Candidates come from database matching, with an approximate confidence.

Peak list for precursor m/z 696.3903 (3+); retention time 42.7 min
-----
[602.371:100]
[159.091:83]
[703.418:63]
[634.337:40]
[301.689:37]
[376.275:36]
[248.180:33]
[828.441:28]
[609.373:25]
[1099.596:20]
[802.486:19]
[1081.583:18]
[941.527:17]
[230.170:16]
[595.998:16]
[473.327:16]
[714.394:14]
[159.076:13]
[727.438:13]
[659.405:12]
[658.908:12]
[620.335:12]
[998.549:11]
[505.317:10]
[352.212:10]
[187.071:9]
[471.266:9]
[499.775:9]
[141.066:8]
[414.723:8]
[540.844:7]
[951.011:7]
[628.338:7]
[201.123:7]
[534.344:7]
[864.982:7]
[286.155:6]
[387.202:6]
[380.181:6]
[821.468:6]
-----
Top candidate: (tmt)-AINGENIGTWVTPEK(tmt)
Reliability: high
Modified residues: a TMT 6/10/11-plex tag on the N-terminus and a TMT 6/10/11-plex tag on K15
Chemical formula: C88[13C]8H153N21[15N]2O28
Calculated mass: 2086.1464 Da
Precursor mass error: +1.3 ppm
Matched intensity: 68%
Bond coverage: 10 of 14
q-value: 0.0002
Protein: Glutamate 5-kinase (proB, A0A6P1ZGX7)
Organism: Oceanidesulfovibrio marinus
Observed mass: 2086.149 Da
Order not fixed by the main ion series: A1-E5
Fragment assignments:
602.371 y3
159.091 imm W
703.418 y4
301.689 y3²⁺
376.275 y1
828.441 b6
1099.596 b9
802.486 y5
1081.583 b9-H2O
941.527 b7
230.170 whole tag
714.394 b5
159.076 int(GT)
998.549 b8
505.317 y2
352.212 y4²⁺
187.071 int(GE)
141.066 int(GT-H2O)
201.123 int(VT)
286.155 int(WV)
387.202 int(TWV)

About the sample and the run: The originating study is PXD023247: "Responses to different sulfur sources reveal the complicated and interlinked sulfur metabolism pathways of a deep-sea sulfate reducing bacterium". The analysed material came from Oceanidesulfovibrio marinus. Experimental condition: run type: fraction series; strain: CS1; material: cells. The proteins had been digested by trypsin. Acquired on Q Exactive Plus with HCD.